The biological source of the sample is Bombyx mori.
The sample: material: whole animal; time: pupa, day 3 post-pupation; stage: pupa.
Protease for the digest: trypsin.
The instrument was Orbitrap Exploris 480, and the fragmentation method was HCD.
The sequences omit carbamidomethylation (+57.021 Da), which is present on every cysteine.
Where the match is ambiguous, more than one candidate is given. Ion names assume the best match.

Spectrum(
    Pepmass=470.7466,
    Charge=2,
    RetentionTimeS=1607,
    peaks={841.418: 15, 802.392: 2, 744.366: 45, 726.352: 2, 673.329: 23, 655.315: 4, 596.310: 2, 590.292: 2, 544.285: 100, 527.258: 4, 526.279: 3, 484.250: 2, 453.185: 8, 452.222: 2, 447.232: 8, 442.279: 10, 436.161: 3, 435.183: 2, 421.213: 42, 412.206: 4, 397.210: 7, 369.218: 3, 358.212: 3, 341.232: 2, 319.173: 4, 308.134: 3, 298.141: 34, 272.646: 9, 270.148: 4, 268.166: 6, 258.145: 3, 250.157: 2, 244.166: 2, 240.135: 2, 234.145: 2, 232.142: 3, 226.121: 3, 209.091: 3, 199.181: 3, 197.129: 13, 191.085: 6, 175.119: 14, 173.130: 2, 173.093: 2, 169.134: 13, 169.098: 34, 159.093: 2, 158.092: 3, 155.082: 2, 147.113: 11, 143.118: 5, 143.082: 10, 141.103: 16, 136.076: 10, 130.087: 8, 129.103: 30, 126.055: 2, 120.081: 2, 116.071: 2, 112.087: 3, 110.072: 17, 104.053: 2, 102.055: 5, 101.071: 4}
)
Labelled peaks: 175.119 is y1 +R, 319.173 is y3 +GS, 447.232 is y5 +GA, 544.285 is y6 +P, 272.646 is y6++, 673.329 is y7 +E, 744.366 is y8 +A, 841.418 is y9 +P, 421.213 is y9++, 197.129 is b2 +VP, 268.166 is b3 +A, 397.210 is b4 +E, 158.092 is y1-NH3, 526.279 is y6-H2O, 527.258 is y6-NH3, 655.315 is y7-H2O, 726.352 is y8-H2O, 412.206 is y9-H2O++, 250.157 is b3-H2O, 169.134 is a2, 141.103 is int PA-CO, 155.082 is int PG, 169.098 is int PA, 226.121 is int PGA, 298.141 is int PAE, 102.055 is imm(E), 112.087 is imm(R-NH3)
Candidate: VPAEPGAGSR
Confidence: 99%
Modified residues: none | Molecular formula: C39H65N13O14 | Calculated monoisotopic mass: 939.4774 Da | Precursor error: +1.3 ppm | Bond coverage: 7 of 9 | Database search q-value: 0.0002 | Neutral mass: 939.479 Da | Order not shown by the fragments: G6-A7, G8-S9